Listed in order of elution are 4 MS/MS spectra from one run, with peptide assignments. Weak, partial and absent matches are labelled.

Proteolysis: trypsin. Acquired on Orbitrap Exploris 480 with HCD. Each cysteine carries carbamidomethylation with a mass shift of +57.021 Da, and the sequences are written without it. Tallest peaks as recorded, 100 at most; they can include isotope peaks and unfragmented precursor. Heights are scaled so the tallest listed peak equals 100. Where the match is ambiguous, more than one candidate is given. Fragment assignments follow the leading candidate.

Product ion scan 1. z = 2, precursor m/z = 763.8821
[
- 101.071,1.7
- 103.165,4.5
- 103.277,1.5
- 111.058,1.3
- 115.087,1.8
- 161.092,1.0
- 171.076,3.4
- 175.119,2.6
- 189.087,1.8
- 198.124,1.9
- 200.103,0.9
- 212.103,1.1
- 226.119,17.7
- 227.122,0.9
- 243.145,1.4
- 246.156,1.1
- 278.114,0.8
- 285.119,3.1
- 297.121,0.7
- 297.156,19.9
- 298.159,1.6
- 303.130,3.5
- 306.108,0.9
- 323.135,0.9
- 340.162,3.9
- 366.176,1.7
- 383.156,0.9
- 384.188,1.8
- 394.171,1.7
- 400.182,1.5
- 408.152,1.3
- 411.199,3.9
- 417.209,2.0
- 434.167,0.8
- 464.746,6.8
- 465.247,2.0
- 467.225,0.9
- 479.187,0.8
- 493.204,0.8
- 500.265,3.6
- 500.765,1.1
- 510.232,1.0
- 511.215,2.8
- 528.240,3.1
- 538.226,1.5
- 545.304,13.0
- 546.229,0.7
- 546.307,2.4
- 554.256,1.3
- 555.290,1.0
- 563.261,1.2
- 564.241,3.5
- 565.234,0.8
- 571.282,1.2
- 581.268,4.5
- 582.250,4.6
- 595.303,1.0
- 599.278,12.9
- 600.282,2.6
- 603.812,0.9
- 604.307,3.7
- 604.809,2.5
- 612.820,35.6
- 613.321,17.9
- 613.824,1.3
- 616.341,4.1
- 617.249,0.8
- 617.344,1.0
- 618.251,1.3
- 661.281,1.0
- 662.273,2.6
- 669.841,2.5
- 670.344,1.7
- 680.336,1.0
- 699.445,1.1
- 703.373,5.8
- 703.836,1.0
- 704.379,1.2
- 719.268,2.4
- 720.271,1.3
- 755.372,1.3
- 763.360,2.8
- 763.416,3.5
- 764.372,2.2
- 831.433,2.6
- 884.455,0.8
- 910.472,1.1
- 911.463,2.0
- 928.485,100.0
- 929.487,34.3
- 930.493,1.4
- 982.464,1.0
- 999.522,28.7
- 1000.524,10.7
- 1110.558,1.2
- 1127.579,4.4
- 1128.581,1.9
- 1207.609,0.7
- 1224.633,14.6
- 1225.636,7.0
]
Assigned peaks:
Imm-Q: 101.071
a2: 161.092
b2-H2O: 171.076
y1: 175.119
b2: 189.087
internal PQ-CO: 198.124
internal QA: 200.103
internal NP: 212.103
internal PQ: 226.119
internal PQ 13C: 227.122
y2: 246.156
b3-H2O: 285.119
internal PQA: 297.156
internal PQA 13C: 298.159
b3: 303.130
internal NPQ: 340.162
b4-NH3: 383.156
internal APQS: 384.188
b4: 400.182
internal NPQA: 411.199
y9^2: 464.746
y9^2 13C: 465.247
y10^2: 500.265
y10^2 13C: 500.765
b5-H2O: 510.232
b5-NH3: 511.215
b5: 528.240
y5: 545.304
y5 13C: 546.307
y11-H2O^2: 555.290
a6: 571.282
b6-H2O: 581.268
b6-NH3: 582.250
b6: 599.278
b6 13C: 600.282
y12-H2O^2: 603.812
y12-NH3^2: 604.307
y12-NH3^2 13C: 604.809
y12^2: 612.820
y12^2 13C: 613.321
y12^2 13C2: 613.824
y6: 616.341
y6 13C: 617.344
y13^2: 669.841
y13^2 13C: 670.344
y7: 703.373
y7 13C: 704.379
precursor-NH3^2: 755.372
y8: 831.433
y9-H2O: 910.472
y9-NH3: 911.463
y9: 928.485
y9 13C: 929.487
y9 13C2: 930.493
b10: 982.464
y10: 999.522
y10 13C: 1000.524
y11-NH3: 1110.558
y11: 1127.579
y11 13C: 1128.581
y12-NH3: 1207.609
y12: 1224.633
y12 13C: 1225.636
Likeliest peptide: STNPQAPQSAPTTAR
Confidence: 99%
Formula: C62H103N21O24; Precursor error: +0.8 ppm; Protein: 4-hydroxyphenylpyruvate dioxygenase (hppD, A0ABY3H4I8); Protein's organism: Streptomyces albidoflavus; Observed mass: 1525.750 Da; Termini: one end was not made by the enzyme

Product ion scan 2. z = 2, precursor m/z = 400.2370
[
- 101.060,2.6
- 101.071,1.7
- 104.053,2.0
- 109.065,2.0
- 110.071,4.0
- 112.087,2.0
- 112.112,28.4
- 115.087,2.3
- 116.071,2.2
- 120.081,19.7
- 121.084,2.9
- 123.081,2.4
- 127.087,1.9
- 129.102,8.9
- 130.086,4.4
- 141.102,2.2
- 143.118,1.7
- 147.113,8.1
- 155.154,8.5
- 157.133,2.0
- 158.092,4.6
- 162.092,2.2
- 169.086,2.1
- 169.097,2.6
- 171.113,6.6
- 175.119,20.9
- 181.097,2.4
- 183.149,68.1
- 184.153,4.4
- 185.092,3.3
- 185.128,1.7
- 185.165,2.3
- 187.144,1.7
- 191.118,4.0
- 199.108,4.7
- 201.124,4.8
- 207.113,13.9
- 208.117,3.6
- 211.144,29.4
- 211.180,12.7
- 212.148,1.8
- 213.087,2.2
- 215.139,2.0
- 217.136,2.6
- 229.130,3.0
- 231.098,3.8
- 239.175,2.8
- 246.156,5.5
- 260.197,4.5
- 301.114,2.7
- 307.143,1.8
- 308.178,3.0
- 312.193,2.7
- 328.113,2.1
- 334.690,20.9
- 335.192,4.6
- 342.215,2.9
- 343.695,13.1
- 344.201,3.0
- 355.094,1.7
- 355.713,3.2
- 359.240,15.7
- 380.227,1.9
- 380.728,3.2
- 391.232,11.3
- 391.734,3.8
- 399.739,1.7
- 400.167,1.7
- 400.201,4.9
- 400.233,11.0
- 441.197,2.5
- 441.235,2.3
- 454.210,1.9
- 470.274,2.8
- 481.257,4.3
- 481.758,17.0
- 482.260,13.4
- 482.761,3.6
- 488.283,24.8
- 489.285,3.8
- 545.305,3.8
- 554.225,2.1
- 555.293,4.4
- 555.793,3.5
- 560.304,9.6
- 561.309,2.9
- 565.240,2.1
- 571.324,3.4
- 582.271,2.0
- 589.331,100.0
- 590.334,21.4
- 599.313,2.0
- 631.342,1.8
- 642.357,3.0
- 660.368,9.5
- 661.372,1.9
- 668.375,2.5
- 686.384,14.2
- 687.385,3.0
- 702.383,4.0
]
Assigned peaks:
Imm-R-NH3: 112.087
a1: 112.112
internal LA-CO: 157.133
y1-NH3: 158.092
y1: 175.119
a2: 183.149
a2 13C: 184.153
internal LA: 185.128
b2: 211.144
b2 13C: 212.148
internal TE-H2O: 213.087
y2-NH3: 229.130
internal TE: 231.098
y2: 246.156
b3: 312.193
y3-NH3: 342.215
y3: 359.240
precursor-H2O^2: 391.232
precursor-H2O^2 13C: 391.734
b4: 441.235
y4-H2O: 470.274
y4: 488.283
y4 13C: 489.285
y5-H2O: 571.324
y5: 589.331
y5 13C: 590.334
y6-H2O: 642.357
y6: 660.368
y6 13C: 661.372
Likeliest peptide: [Delta:H(2)C(2)]-LATELAR
Confidence: 80%
Observed mass: 798.459 Da

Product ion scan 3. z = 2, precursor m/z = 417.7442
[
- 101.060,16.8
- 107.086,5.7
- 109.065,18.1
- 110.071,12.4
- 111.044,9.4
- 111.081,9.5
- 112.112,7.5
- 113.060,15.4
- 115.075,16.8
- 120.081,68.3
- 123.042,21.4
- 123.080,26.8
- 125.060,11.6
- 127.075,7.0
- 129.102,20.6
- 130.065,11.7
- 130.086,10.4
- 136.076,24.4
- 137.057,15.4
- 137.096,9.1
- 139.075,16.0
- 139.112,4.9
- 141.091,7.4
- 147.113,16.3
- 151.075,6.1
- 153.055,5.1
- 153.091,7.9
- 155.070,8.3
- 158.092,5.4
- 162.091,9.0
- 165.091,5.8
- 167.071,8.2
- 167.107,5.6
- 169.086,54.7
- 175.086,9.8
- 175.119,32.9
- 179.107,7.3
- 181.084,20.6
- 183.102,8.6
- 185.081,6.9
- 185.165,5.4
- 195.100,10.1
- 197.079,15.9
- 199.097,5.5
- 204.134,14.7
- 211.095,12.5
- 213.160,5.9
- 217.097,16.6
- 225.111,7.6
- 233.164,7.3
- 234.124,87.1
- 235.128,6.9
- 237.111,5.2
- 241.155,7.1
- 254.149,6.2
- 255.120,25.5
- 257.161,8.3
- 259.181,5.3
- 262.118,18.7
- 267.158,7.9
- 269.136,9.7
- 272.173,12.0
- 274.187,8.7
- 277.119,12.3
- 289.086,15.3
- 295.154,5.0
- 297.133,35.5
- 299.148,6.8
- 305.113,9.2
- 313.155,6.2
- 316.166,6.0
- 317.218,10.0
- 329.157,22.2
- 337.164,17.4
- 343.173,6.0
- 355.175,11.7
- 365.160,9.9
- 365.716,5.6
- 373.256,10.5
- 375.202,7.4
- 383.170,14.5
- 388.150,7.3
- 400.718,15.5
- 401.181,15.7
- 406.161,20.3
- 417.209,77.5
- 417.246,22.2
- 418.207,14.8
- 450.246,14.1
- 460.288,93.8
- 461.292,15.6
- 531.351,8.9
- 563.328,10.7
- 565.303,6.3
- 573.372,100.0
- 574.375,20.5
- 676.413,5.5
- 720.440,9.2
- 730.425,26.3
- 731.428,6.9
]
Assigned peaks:
Imm-F: 120.081
y1-NH3: 158.092
y1: 175.119
a2: 234.124
a2 13C: 235.128
y2-NH3: 257.161
b2: 262.118
y2: 274.187
y3: 373.256
b3: 375.202
y4: 460.288
y4 13C: 461.292
y5: 573.372
y5 13C: 574.375
y6: 720.440
Likeliest peptide: NFLSVVR
Confidence: 99%
Formula: C38H63N11O10; Precursor error: -2.5 ppm; Protein: Small ribosomal subunit protein bS6 (rpsF, A0A2A2UJ34); Protein's organism: Streptomyces albidoflavus; Observed mass: 833.474 Da; Termini: one end was not made by the enzyme

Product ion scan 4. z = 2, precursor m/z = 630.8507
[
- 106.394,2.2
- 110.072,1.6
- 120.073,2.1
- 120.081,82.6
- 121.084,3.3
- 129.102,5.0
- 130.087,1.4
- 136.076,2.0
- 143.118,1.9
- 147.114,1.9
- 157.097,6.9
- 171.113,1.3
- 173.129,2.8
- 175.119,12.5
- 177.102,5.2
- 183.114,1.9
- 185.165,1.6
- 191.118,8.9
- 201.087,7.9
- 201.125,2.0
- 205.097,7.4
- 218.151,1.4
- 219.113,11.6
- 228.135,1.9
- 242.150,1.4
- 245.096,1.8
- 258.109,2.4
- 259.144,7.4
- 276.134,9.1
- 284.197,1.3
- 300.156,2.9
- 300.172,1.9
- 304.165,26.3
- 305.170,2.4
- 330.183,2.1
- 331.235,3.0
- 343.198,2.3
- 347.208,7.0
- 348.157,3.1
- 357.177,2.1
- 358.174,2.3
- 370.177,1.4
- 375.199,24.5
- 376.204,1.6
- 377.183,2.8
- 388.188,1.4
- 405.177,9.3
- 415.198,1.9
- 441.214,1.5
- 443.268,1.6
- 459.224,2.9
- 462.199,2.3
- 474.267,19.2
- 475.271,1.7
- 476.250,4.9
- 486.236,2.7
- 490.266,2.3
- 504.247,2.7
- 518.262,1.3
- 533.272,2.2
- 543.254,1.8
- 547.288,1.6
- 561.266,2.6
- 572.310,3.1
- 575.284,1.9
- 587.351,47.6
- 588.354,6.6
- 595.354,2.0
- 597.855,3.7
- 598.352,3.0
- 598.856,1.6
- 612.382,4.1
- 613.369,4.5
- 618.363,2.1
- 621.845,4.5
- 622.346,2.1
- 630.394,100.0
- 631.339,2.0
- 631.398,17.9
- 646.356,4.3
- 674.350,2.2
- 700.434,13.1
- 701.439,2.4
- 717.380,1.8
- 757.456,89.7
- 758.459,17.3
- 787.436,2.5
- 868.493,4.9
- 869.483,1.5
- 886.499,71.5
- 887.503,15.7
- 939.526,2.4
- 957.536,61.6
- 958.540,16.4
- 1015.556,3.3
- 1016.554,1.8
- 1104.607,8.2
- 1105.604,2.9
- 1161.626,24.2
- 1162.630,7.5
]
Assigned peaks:
Imm-F: 120.081
Imm-F 13C: 121.084
a2: 129.102
internal GI-CO: 143.118
b2: 157.097
internal GI: 171.113
y1: 175.119
internal GF-CO: 177.102
internal FA-CO: 191.118
internal AE: 201.087
internal GF: 205.097
internal FA: 219.113
internal AEG: 258.109
internal GFA: 276.134
internal GIL: 284.197
internal EGI: 300.156
b3: 304.165
b3 13C: 305.170
a4: 347.208
internal FAE: 348.157
y3-NH3: 358.174
b4: 375.199
b4 13C: 376.204
internal GFAE: 405.177
y4: 474.267
y4 13C: 475.271
a5: 476.250
b5-H2O: 486.236
b5: 504.247
a6: 533.272
b6-H2O: 543.254
b6: 561.266
y11-H2O^2: 572.310
y5: 587.351
y5 13C: 588.354
precursor-H2O^2: 621.845
precursor-H2O^2 13C: 622.346
a7: 646.356
b7: 674.350
y6: 700.434
y6 13C: 701.439
y7: 757.456
y7 13C: 758.459
b8: 787.436
b9-H2O: 868.493
b9: 886.499
b9 13C: 887.503
b10-H2O: 939.526
b10: 957.536
b10 13C: 958.540
y10: 1104.607
y10 13C: 1105.604
y11: 1161.626
y11 13C: 1162.630
Likeliest peptide: VGFAEGILVAER
Confidence: 99%
Formula: C57H93N15O17; Precursor error: -0.4 ppm; Observed mass: 1259.687 Da; Termini: one end was not made by the enzyme